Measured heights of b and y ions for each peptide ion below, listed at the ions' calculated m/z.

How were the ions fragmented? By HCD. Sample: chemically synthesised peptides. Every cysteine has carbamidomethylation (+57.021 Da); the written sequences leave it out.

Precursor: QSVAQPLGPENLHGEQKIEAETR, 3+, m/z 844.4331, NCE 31
```text
#1 175.119; 7 y1
#2 216.098; 13 b2
#3 276.167; 15 y2
#4 315.166; 11 b3
#5 386.203; 13 b4
#6 405.209; 4 y3
#7 476.246; 9 y4
#8 514.262; 2 b5
#9 605.289; 9 y5
#10 649.328; 7 y11(2+)
#11 705.870; 2 y12(2+)
#12 718.373; 7 y6
#13 724.399; 2 b7
#14 762.892; 4 y13(2+)
#15 827.413; 4 y14(2+)
#16 846.468; 4 y7
#17 875.940; 17 y15(2+)
#18 904.450; 39 y16(2+)
#19 960.992; 11 y17(2+)
#20 974.527; 4 y8
#21 1009.519; 100 y18(2+)
#22 1103.569; 2 y9
#23 1109.067; 9 y20(2+)
#24 1158.601; 2 y21(2+)
#25 1160.591; 22 y10
#26 1297.650; 15 y11
#27 1807.893; 2 y16
```

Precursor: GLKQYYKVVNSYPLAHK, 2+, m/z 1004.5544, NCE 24
```text
#1 284.172; 55 y2
#2 355.209; 34 y3
#3 427.266; 25 b4
#4 565.346; 79 y5
#5 590.330; 18 b5
#6 728.409; 12 y6
#7 753.393; 24 b6
#8 815.441; 19 y7
#9 855.454; 25 y14(2+)
#10 881.488; 24 b7
#11 919.502; 33 y15(2+)
#12 929.484; 48 y8
#13 931.502; 100 b16(2+)
#14 980.556; 46 b8
#15 1028.552; 55 y9
#16 1079.625; 42 b9
#17 1127.621; 49 y10
#18 1255.716; 27 y11
#19 1418.779; 16 y12
#20 1443.763; 36 b12
```

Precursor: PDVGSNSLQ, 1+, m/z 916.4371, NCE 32
```text
#1 147.076; 37 y1
#2 213.087; 100 b2
#3 260.160; 28 y2
#4 312.155; 73 b3
#5 369.177; 31 b4
#6 456.209; 42 b5
#7 570.252; 52 b6
#8 657.284; 79 b7
#9 704.357; 19 y7
```

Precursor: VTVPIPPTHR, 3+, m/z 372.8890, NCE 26
```text
#1 175.119; 7 y1
#2 201.123; 15 b2
#3 255.643; 6 y4(2+)
#4 304.169; 100 y5(2+)
#5 312.178; 1 y2
#6 360.711; 1 y6(2+)
#7 397.245; 5 b4
#8 409.238; 5 y7(2+)
#9 413.226; 5 y3
#10 458.772; 2 y8(2+)
#11 510.278; 39 y4
#12 607.331; 83 y5
#13 720.415; 4 y6
#14 817.468; 10 y7
```

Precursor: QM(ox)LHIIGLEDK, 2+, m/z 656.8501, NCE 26
```text
#1 147.113; 50 y1
#2 262.140; 100 y2
#3 276.101; 38 b2
#4 389.185; 18 b3
#5 391.182; 26 y3
#6 462.761; 24 y8(2+)
#7 504.266; 9 y4
#8 519.303; 9 y9(2+)
#9 526.244; 18 b4
#10 561.288; 85 y5
#11 583.797; 6 b10(2+)
#12 592.821; 24 y10(2+)
#13 639.328; 68 b5
#14 674.372; 85 y6
#15 752.412; 26 b6
#16 787.456; 59 y7
#17 922.518; 15 b8
#18 924.515; 59 y8
#19 1037.599; 56 y9
#20 1051.560; 32 b9
#21 1166.587; 9 b10
```

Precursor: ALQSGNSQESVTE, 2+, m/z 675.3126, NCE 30
```text
#1 148.060; 42 y1
#2 185.128; 9 b2
#3 249.108; 100 y2
#4 313.187; 9 b3
#5 348.177; 3 y3
#6 400.219; 4 b4
#7 435.209; 2 y4
#8 457.241; 2 b5
#9 564.251; 2 y5
#10 571.283; 4 b6
#11 658.315; 5 b7
#12 786.374; 4 b8
#13 915.417; 6 b9
#14 1002.449; 5 b10
#15 1101.517; 3 b11
```

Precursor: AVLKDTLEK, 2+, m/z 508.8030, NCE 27
```text
#1 147.113; 30 y1
#2 171.113; 50 b2
#3 276.155; 10 y2
#4 284.197; 7 b3
#5 367.208; 7 y6(2+)
#6 423.750; 100 y7(2+)
#7 473.284; 23 y8(2+)
#8 490.287; 17 y4
#9 527.319; 10 b5
#10 605.314; 23 y5
#11 628.366; 3 b6
#12 733.409; 30 y6
#13 741.451; 7 b7
#14 846.493; 50 y7
#15 870.493; 10 b8
```